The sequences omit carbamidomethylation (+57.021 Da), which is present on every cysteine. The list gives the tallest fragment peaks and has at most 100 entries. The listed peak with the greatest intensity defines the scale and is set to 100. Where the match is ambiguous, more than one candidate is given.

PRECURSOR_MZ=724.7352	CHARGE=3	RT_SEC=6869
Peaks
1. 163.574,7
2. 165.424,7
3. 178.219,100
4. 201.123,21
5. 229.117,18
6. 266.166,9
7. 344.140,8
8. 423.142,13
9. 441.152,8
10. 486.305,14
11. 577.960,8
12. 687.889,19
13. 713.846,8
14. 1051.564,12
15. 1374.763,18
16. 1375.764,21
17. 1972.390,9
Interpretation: DLLDDILPLLYQETK(gg)IR (uncertain, 60%)
Fragment matches:
| m/z | ion |
|---|---|
| 201.123 | a2 |
| 1375.764 | y10 isotope |
| 687.889 | y10 2+ |
| 1374.763 | y10 |
| 229.117 | b2 |
| 1051.564 | y7 |

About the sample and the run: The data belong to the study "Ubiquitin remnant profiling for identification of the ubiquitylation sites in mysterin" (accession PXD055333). The sample was obtained from Homo sapiens. Sample details: strain: HEK293T; material: cells; genotype: mysterin RING finger mutant (H4014N) overexpression; extract: K-ε-GG ubiquitin remnant peptide enrichment. The digestion used trypsin. Data were collected with HCD fragmentation on Orbitrap Fusion Lumos.